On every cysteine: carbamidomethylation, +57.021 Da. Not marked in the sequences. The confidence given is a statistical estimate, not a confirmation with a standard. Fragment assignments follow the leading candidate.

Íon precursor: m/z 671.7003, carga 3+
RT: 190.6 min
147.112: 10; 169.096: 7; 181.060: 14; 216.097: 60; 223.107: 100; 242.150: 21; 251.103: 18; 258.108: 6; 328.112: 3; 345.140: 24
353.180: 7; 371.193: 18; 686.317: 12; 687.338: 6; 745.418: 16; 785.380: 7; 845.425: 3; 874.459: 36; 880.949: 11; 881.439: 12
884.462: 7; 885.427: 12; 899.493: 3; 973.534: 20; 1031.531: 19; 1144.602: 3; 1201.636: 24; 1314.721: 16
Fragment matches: 147.112 [y1], 745.418 [y8], 874.459 [y9], 973.534 [y10], 1201.636 [y12], 1314.721 [y13], 899.493 [y17^2], 216.097 [b2], 345.140 [b3], 884.462 [b17^2], 328.112 [b3-17], 242.150 [int LQ], 258.108 [int QE], 353.180 [int QEL-18], 371.193 [int QEL]
Peptide call: SQELQIIDLVEGDGKAAVK
Confidence: 99%
Modifications: none
Formula: C87H149N23O31
Precursor mass error: +0.0 ppm
Backbone bonds with an ion: 9 of 18
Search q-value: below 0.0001
Protein: Peptidyl-prolyl cis-trans isomerase (PP_4313, Q88EY7)
Protein positions: 2-20
Neutral mass: 2012.079 Da

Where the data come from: Species of origin: Pseudomonas putida KT2440. The sample: strain: PaW85 (KT2440 isogenic); material: whole cells; genotype: rluA deletion; medium: M9 glucose + casamino acids; time: mid-log phase. Peptides were produced with trypsin as the protease. MS instrument: LTQ Orbitrap XL.